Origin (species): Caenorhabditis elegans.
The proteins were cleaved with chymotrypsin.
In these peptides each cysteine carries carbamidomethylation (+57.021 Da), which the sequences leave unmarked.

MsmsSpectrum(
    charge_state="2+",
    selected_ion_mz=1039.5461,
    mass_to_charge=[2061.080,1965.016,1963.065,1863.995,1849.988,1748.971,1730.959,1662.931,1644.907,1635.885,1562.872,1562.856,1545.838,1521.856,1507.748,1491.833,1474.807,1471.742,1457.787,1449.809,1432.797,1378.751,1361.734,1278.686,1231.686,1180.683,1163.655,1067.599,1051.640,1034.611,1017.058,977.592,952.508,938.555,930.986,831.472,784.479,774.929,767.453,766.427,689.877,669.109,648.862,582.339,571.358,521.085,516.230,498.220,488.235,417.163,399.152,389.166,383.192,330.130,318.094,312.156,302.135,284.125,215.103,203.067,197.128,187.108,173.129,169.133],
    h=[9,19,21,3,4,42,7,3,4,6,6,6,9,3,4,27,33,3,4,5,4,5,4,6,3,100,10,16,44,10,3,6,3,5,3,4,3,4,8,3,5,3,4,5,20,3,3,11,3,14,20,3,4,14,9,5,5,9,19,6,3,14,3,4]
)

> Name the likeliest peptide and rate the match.
#1 DVDSVAPVDEGPIGRPVRSL, confident, 99%

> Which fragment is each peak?
169.133 (int(PV-28)), 187.108 (a2), 197.128 (int(PV)), 203.067 (int(DS)), 215.103 (b2), 284.125 (int(EGP)), 302.135 (a3), 312.156 (int(PVD)), 330.130 (b3), 383.192 (int(APVD)), 389.166 (a4), 399.152 (b4-18), 417.163 (b4), 488.235 (a5), 498.220 (b5-18), 516.230 (b5), 571.358 (y5), 767.453 (y7-17), 784.479 (y7), 831.472 (y16^2+), 977.592 (y9-17), 1034.611 (y10-17), 1051.640 (y10), 1163.655 (y11-17), 1180.683 (y11), 1278.686 (y12-17), 1474.807 (y14-17), 1491.833 (y14), 1507.748 (b15), 1545.838 (y15-17), 1562.872 (y15), 1644.907 (y16-17), 1730.959 (y17-18), 1748.971 (y17), 1863.995 (y18), 1963.065 (y19)